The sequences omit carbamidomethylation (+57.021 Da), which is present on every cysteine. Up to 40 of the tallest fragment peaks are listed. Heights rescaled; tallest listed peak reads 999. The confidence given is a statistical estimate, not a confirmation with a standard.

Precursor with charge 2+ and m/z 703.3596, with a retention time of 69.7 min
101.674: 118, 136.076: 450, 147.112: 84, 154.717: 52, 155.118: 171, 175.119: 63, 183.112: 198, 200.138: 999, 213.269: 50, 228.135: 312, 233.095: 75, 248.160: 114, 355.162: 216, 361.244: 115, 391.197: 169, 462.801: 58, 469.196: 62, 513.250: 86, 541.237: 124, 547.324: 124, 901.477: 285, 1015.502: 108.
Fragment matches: 147.112 y1 +K, 248.160 y2 +T, 361.244 y3 +I, 547.324 y4 +W, 901.477 y7 +PEQ, 228.135 b2 +NL, 391.197 b3 +Y, 200.138 a2, 355.162 internal PEQ, 541.237 internal PEQW, 136.076 imm. Y
Interpretation: NLYNPEQWITK (prob. 0.99)
Mods: none | Chemical formula: C65H96N16O19 | Calculated monoisotopic mass: 1404.7038 Da | Error: +0.6 ppm | Cleavages seen: 7 of 10 | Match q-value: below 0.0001 | Taxon: Streptococcus pneumoniae | Measured neutral mass: 1404.705 Da | Stretches of unproven order: N1-L2, P5-Q7

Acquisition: The sample derives from Streptococcus pneumoniae TIGR4. Sample conditions: strain: TIGR4; material: purified 70S ribosome; genotype: wild type; extract: in-gel trypsin digest, three gel slices. Proteolysis was carried out with trypsin. The experiment used Q Exactive HF as its mass spectrometer.